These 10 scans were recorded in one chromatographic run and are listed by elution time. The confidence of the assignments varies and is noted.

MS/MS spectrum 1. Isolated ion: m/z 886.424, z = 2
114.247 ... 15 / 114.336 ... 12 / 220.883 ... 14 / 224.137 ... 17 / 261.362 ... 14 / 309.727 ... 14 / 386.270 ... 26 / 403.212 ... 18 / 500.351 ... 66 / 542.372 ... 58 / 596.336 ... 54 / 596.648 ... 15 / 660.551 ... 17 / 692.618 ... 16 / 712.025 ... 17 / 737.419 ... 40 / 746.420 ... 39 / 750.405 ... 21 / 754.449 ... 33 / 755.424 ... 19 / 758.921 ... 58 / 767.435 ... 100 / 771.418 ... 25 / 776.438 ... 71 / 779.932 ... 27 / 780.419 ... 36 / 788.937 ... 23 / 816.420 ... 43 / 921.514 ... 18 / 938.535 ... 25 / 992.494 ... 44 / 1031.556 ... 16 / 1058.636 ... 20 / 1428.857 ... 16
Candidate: none found

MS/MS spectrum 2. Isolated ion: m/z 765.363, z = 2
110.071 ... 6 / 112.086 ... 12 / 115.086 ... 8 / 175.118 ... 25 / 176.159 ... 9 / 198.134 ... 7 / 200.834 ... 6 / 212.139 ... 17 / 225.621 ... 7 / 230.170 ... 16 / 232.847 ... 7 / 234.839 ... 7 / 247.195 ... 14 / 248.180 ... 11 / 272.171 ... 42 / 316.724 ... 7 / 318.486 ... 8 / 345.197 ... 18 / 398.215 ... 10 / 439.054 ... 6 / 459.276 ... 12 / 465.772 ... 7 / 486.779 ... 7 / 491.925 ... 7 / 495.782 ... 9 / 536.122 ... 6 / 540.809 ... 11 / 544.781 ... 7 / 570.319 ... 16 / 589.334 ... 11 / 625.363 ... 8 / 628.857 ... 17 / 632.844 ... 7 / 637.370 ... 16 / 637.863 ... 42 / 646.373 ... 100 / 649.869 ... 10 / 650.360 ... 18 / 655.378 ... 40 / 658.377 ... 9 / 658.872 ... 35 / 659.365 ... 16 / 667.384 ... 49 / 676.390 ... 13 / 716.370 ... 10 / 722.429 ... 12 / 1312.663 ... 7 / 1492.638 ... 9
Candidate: not identified

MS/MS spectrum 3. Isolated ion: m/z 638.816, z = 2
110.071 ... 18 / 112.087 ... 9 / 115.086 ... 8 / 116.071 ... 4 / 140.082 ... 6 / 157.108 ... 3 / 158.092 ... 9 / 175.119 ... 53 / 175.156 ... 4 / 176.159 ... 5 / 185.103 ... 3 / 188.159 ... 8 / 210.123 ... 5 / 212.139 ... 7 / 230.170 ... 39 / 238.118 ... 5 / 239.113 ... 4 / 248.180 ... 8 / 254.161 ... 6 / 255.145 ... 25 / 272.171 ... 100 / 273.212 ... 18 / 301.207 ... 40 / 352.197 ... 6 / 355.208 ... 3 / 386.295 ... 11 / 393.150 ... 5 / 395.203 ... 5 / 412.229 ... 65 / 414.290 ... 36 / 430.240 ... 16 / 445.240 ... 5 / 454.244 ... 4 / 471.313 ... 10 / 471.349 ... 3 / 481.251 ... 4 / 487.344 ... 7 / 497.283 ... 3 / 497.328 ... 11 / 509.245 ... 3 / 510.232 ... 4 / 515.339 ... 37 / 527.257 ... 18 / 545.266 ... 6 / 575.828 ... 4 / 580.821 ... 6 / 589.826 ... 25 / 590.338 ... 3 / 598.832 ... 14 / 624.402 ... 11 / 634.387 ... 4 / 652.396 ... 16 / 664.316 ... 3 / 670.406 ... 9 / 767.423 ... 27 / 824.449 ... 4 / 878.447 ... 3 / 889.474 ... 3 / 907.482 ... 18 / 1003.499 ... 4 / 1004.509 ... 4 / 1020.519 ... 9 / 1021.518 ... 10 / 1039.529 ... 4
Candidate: [TMT6plex]-AIT[Phospho]S[Phospho]IINR
Probability: 55%
Interpreted peaks: 112.087: Imm-R-NH3, 157.108: y1-H2O, 158.092: y1-NH3, 175.119: y1, 230.170: whole tag, 273.212: a1, 301.207: b1, 386.295: a2, 414.290: b2, 497.328: b3-H3PO4, 515.339: y4, 589.826: p-H3PO4²⁺, 664.316: b4-H3PO4, 878.447: y7-H3PO4

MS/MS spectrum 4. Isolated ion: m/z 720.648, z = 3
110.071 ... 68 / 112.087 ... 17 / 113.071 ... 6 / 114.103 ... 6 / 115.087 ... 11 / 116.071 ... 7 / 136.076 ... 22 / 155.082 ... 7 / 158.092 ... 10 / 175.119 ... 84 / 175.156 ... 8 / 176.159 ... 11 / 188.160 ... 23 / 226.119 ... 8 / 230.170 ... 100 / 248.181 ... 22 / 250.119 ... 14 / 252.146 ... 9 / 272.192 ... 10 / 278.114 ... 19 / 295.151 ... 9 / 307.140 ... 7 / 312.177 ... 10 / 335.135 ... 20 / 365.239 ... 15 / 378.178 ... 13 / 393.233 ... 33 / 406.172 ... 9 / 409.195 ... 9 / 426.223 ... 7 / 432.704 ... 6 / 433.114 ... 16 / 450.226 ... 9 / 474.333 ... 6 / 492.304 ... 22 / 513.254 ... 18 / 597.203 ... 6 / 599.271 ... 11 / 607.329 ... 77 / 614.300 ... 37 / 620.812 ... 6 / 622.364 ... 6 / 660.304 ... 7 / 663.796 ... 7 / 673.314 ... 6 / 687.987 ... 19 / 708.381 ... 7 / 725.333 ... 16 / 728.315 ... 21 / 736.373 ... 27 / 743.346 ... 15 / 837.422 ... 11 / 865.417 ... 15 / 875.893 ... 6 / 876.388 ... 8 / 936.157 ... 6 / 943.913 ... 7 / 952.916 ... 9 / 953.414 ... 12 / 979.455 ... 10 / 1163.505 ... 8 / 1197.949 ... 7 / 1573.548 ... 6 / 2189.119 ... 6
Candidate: no confident match

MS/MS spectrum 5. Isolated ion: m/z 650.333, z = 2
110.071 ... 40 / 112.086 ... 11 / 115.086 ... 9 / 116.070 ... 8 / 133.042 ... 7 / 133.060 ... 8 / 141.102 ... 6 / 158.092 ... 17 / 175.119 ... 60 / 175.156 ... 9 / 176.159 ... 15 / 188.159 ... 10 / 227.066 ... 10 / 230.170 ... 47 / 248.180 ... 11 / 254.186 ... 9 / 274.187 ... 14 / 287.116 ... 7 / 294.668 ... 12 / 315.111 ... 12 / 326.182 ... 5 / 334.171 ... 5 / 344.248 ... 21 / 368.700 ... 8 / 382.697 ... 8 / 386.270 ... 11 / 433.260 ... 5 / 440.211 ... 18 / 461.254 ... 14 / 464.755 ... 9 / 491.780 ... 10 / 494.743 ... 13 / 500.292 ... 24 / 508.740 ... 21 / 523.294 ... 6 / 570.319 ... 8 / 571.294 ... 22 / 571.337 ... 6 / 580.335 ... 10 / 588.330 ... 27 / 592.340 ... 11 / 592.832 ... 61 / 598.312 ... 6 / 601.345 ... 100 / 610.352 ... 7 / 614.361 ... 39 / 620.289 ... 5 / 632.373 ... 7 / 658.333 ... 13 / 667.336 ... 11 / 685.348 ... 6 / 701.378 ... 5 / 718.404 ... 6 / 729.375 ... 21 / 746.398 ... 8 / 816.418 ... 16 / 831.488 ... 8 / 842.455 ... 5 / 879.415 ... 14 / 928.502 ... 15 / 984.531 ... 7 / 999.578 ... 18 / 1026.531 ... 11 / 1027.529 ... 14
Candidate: [TMT6plex]-RSDSAIS[Phospho]VR
Probability: 75%
Interpreted peaks: 112.086: Imm-R-NH3, 158.092: y1-NH3, 175.119: y1, 230.170: whole tag, 274.187: y2, 386.270: b1, 464.755: b7-H3PO4²⁺, 570.319: b3-H2O, 588.330: b3, 601.345: p-H3PO4²⁺, 614.361: y6-H3PO4, 658.333: b4-NH3, 718.404: a5, 729.375: b5-NH3, 746.398: b5, 816.418: y8-H3PO4, 842.455: b6-NH3, 928.502: b7-H3PO4

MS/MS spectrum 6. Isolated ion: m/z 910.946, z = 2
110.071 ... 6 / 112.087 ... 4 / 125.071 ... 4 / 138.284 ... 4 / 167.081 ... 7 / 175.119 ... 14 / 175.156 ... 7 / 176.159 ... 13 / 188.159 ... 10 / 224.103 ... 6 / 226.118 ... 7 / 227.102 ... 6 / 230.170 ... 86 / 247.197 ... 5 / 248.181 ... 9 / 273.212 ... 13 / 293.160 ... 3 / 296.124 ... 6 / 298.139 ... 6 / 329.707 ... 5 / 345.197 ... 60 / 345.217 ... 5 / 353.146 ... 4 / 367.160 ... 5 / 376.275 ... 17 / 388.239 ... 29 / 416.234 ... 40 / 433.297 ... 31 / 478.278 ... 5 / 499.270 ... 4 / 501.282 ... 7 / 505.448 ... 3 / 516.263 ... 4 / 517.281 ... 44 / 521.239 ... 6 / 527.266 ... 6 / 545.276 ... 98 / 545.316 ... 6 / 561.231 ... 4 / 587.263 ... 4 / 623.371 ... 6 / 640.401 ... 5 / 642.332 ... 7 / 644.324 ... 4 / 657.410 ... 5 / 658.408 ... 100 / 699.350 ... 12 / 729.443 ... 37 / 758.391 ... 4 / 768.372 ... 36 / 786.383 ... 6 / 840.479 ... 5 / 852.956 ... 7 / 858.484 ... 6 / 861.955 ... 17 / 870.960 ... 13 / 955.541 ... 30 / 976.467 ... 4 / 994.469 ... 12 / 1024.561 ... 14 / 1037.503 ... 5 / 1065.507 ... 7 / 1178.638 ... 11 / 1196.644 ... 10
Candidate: unidentified

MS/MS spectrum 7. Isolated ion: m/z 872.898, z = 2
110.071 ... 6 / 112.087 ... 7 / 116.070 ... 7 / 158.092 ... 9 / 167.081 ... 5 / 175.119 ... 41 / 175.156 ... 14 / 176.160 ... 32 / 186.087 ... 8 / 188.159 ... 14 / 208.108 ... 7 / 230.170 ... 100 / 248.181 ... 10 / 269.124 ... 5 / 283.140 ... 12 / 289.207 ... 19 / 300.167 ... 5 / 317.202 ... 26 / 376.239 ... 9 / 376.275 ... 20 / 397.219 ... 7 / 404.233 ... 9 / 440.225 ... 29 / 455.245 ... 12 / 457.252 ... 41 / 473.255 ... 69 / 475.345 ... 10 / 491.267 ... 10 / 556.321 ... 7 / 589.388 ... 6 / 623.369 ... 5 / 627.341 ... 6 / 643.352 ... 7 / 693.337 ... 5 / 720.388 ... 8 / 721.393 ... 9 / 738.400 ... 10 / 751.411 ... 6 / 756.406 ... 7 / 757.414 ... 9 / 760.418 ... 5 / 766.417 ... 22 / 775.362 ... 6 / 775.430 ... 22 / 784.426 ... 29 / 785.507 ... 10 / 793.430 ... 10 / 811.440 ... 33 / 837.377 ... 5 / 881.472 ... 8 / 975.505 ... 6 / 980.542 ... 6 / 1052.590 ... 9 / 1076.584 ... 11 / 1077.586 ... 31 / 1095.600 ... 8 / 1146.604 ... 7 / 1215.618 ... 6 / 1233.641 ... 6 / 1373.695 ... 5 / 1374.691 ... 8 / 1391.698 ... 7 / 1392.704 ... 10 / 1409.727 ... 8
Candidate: unknown

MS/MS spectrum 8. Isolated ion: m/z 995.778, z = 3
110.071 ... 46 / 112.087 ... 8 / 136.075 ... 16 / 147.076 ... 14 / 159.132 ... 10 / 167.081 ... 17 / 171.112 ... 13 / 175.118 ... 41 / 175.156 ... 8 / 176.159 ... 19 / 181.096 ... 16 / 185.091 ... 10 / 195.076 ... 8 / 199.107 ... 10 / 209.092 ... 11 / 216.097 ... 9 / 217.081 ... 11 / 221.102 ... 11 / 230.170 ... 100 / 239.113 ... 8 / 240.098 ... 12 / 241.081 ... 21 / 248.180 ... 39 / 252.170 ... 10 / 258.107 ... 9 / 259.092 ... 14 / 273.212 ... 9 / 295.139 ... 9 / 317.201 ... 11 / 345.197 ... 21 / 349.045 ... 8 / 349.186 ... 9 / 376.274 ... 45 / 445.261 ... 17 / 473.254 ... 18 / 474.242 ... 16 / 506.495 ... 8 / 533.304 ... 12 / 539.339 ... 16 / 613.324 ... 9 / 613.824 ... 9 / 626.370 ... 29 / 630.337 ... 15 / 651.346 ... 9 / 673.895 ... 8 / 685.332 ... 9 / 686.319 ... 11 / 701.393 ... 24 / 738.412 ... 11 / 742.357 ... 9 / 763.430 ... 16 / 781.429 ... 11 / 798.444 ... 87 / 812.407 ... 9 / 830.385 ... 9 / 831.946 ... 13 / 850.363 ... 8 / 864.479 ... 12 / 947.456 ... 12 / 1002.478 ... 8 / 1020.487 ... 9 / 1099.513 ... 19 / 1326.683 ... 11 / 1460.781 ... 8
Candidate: none found

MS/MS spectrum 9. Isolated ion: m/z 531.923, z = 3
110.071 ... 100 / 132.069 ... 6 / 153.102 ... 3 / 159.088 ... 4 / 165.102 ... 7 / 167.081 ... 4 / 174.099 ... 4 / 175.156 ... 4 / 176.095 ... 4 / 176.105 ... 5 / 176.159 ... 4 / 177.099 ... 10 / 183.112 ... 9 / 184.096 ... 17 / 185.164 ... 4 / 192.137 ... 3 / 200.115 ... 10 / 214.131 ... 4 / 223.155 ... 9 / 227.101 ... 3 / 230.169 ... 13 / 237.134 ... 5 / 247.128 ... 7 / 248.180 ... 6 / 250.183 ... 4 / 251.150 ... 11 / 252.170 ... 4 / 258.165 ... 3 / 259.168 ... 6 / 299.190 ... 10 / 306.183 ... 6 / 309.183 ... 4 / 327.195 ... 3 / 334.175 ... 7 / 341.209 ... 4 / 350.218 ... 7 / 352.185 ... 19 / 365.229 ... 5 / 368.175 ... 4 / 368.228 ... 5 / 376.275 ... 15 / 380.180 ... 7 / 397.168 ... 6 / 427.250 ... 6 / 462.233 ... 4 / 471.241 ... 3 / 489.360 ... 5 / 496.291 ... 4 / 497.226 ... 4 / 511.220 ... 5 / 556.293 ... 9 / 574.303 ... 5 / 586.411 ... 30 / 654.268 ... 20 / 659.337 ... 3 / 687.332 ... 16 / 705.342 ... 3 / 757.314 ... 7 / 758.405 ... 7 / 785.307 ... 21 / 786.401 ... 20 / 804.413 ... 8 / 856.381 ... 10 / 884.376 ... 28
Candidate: unidentified

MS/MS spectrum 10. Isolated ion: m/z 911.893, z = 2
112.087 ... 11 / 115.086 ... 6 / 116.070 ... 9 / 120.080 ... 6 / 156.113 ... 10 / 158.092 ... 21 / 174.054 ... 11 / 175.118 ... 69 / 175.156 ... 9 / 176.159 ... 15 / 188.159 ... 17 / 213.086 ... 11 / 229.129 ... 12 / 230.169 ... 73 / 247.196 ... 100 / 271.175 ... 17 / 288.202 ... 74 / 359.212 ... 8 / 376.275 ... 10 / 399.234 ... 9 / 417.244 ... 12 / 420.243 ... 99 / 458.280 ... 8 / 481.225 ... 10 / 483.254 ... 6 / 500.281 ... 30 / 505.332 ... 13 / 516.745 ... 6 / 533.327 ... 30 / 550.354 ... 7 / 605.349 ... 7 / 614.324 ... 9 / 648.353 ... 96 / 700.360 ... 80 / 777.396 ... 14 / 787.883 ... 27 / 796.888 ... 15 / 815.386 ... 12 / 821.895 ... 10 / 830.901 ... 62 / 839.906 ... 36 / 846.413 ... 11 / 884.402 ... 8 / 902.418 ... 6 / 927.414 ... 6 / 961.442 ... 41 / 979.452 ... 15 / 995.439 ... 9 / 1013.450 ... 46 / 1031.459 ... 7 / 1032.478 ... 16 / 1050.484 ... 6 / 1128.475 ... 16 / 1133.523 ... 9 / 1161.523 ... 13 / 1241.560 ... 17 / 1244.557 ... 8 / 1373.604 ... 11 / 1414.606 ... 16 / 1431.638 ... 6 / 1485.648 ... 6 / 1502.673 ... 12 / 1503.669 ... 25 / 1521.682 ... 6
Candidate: unidentified

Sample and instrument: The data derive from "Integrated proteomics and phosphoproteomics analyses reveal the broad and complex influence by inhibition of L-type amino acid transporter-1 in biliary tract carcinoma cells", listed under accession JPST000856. Organism(s): Homo sapiens. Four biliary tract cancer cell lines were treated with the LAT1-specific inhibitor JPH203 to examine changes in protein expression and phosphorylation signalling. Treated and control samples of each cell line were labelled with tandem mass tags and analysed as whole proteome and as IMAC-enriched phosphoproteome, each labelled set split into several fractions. Sample conditions: strain: KKU-213; material: biliary tract cancer cells; extract: IMAC phosphopeptide enrichment. Digestion of the proteins employed trypsin. Mass spectrometer: Q Exactive.